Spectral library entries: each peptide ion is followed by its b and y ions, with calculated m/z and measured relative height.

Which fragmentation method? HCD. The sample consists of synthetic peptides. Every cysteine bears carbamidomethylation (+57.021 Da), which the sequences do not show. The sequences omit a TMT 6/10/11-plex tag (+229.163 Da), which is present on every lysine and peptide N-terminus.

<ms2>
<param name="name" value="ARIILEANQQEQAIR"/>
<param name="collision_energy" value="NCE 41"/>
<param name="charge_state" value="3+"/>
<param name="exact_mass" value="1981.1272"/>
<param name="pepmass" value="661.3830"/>
<masses>175.119 285.700 288.203 301.207 342.242 359.240 398.784 463.305 487.299 498.824 555.845 570.393 616.341 619.875 683.904 744.400 748.425 796.561 812.454 872.458 904.515 925.603 986.501 996.640 1057.538 1110.683 1186.581 1238.742 1299.665 1412.749</masses>
<heights>100 26 9 6 4 12 7 25 27 9 31 3 17 27 24 14 20 2 8 8 5 5 7 2 10 5 6 2 4 2</heights>
<label>"y1" "b3^2" "y2" "b1" "b4^2" "y3" "b5^2" "b6^2" "y4" "b7^2" "b8^2" "b3" "y5" "b9^2" "b10^2" "y6" "b11^2" "b5" "b12^2" "y7" "b14^2" "b6" "y8" "b7" "y9" "b8" "y10" "b9" "y11" "y12"</label>
</ms2>

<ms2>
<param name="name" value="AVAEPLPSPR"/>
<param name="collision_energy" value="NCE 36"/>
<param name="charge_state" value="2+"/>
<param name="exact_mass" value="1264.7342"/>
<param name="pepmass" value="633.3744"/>
<masses>175.119 272.172 301.207 359.204 400.276 456.257 471.313 569.341 600.355 666.393 697.408 795.436 810.492 866.473 965.541 994.577</masses>
<heights>10 13 39 2 33 17 31 2 100 96 18 7 37 23 20 7</heights>
<label>"y1" "y2" "b1" "y3" "b2" "y4" "b3" "y5" "b4" "y6" "b5" "y7" "b6" "y8" "y9" "b8"</label>
</ms2>

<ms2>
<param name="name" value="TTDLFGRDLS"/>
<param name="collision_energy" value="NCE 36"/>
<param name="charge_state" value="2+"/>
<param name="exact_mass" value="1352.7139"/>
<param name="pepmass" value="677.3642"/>
<masses>106.050 219.134 331.218 432.266 490.262 510.787 547.283 568.301 624.843 660.377 694.352 807.436 864.466 922.463 1023.511 1135.594</masses>
<heights>1 2 11 5 2 17 97 76 15 49 10 100 13 8 18 3</heights>
<label>"y1" "y2" "b1" "b2" "y4" "b7^2" "y5" "b8^2" "b9^2" "b4" "y6" "y7" "b6" "y8" "y9" "b8"</label>
</ms2>

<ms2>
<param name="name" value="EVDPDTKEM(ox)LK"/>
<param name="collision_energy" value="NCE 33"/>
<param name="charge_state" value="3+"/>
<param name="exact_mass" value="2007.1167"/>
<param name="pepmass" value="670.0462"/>
<masses>359.213 376.276 458.281 489.360 561.852 573.308 612.375 622.350 636.395 718.415 760.389 765.438 775.929 785.388 816.931 825.463</masses>
<heights>13 8 7 4 2 100 41 5 3 70 1 3 3 32 2 5</heights>
<label>"b1" "y1" "b2" "y2" "y5^2" "b3" "y6^2" "b7^2" "y3" "y8^2" "b9^2" "y4" "y9^2" "b5" "b10^2" "y10^2"</label>
</ms2>

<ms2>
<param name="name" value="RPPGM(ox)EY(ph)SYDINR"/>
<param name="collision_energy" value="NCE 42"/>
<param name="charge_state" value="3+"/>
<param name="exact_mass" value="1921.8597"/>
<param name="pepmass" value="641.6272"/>
<masses>175.119 193.639 242.166 289.162 290.692 319.203 386.271 402.246 457.242 483.324 517.273 578.757 622.273 637.398 680.336 703.804 761.318 767.368 1010.398 1139.441</masses>
<heights>61 4 2 20 3 21 28 100 5 1 21 2 4 4 27 2 5 26 10 5</heights>
<label>"y1" "b1^2" "b2^2" "y2" "b3^2" "b4^2" "b1" "y3" "b6^2" "b2" "y4" "b7^2" "b8^2" "b4" "y5" "b9^2" "b10^2" "y6" "y7" "y8"</label>
</ms2>

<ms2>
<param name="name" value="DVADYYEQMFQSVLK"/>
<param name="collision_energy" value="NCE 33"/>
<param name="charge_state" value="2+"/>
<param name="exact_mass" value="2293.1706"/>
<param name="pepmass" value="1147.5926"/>
<masses>345.197 376.276 444.266 489.360 515.303 588.428 630.330 675.460 793.393 803.519 950.587 956.456 1081.628 1085.499 1209.686 1213.557 1338.729 1344.598 1491.666 1501.792 1619.725 1664.856 1706.757 1779.882 1805.825 1850.920 1918.909</masses>
<heights>36 66 30 46 25 18 100 35 35 19 25 22 15 26 13 21 10 12 6 7 3 10 2 2 1 2 1</heights>
<label>"b1" "y1" "b2" "y2" "b3" "y3" "b4" "y4" "b5" "y5" "y6" "b6" "y7" "b7" "y8" "b8" "y9" "b9" "b10" "y10" "b11" "y11" "b12" "y12" "b13" "y13" "b14"</label>
</ms2>

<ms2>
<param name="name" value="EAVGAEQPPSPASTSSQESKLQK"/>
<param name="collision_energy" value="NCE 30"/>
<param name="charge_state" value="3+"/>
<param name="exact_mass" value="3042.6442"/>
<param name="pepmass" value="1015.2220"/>
<masses>786.419 914.478 925.025 1065.594</masses>
<heights>29 71 14 100</heights>
<label>"b6" "b7" "y13^2" "y16^2"</label>
</ms2>

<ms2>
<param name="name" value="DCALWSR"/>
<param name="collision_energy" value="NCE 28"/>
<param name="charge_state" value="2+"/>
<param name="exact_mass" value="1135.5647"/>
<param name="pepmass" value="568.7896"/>
<masses>175.119 262.151 345.197 448.230 505.228 576.265 632.352 689.349 792.382 875.428 962.460</masses>
<heights>69 10 52 9 13 44 9 100 44 35 25</heights>
<label>"y1" "y2" "b1" "y3" "b2" "b3" "y5" "b4" "y6" "b5" "b6"</label>
</ms2>

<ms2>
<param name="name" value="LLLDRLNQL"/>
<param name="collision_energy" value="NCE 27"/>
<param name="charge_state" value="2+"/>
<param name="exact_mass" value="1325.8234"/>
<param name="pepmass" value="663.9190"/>
<masses>132.102 260.160 343.254 374.203 420.779 456.338 477.321 487.287 534.342 569.422 598.372 643.389 684.449 758.416 871.500 984.584</masses>
<heights>1 13 76 8 18 33 8 4 26 21 100 70 65 10 15 31</heights>
<label>"y1" "y2" "b1" "y3" "b5^2" "b2" "b6^2" "y4" "b7^2" "b3" "b8^2" "y5" "b4" "y6" "y7" "y8"</label>
</ms2>